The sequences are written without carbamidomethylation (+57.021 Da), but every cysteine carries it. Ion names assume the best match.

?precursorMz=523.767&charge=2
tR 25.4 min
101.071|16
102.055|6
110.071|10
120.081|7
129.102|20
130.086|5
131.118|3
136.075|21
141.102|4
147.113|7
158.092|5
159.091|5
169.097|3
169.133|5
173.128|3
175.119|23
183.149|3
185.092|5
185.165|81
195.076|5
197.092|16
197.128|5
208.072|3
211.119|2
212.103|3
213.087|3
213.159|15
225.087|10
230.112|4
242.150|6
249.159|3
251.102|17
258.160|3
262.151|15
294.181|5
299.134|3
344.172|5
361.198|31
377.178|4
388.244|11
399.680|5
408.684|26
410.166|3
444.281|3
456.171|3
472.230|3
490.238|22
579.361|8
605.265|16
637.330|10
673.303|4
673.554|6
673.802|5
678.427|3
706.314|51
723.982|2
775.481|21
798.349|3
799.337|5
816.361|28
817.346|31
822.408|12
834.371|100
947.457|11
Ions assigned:
| m/z | ion |
|---|---|
| 175.119 | y1 +R |
| 361.198 | y2 +W |
| 490.238 | y3 +E |
| 605.265 | y4 +D |
| 706.314 | y5 +T |
| 834.371 | y6 +Q |
| 947.457 | y7 +I |
| 213.159 | b2 +VI |
| 158.092 | y1-NH3 |
| 344.172 | y2-NH3 |
| 472.230 | y3-H2O |
| 816.361 | y6-H2O |
| 817.346 | y6-NH3 |
| 408.684 | y6-H2O 2+ |
| 185.165 | a2 |
| 212.103 | QT-H2O internal |
| 230.112 | QT internal |
| 242.150 | IQ internal |
| 101.071 | imm(Q) |
| 102.055 | imm(E) |
| 159.091 | imm(W) |
Top hit: VIQTDEWR
How sure: confident, 99%
Mods: none
Formula: C46H71N13O15
Source protein: Methionine synthase (MTR, Q99707)
Residues: 660-667
Protein's organism: Homo sapiens

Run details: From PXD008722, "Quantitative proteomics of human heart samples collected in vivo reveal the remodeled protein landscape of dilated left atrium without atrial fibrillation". The specimen is from Homo sapiens. Conditions of this sample: material: right atrium biopsy; clinical group: mitral valve regurgitation; fraction: 2. Digested with trypsin. Fragmentation was carried out by HCD, with Q Exactive as the instrument.